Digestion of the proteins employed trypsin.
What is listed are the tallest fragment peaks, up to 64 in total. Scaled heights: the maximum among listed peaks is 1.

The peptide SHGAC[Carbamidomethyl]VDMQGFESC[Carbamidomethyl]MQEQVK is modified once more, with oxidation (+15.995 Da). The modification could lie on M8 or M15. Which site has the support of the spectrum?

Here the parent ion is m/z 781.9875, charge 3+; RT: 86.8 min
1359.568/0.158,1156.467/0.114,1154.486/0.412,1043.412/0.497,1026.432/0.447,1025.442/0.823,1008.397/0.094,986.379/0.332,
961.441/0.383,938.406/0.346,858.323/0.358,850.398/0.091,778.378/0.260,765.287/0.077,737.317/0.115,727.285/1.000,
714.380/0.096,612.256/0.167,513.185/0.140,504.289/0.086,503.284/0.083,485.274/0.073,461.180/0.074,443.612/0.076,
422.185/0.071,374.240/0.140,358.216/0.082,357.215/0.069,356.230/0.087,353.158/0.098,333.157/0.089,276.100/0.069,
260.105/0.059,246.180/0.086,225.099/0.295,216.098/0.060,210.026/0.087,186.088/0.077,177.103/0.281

Agreement with y8 at 1025.442, b10 at 1043.412 and y9 at 1154.486 is found for M15 but not for M8. SHGAC[Carbamidomethyl]VDMQGFESC[Carbamidomethyl]M[Oxidation]QEQVK, with M15 as the site.

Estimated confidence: 0.99
Fragment ions: 186.088 QG internal; 225.099 b2; 246.180 y2; 260.105 C[Carbamidomethyl]V internal; 276.100 M[Oxidation]Q internal; 333.157 QGF internal; 353.158 b4; 356.230 y3-H2O; 357.215 y3-NH3; 374.240 y3; 485.274 y4-H2O; 503.284 y4; 513.185 b5; 612.256 b6; 714.380 y6-CH4SO; 727.285 b7; 778.378 y6; 858.323 b8; 938.406 y7; 961.441 y8-CH4SO; 986.379 b9; 1025.442 y8; 1043.412 b10; 1154.486 y9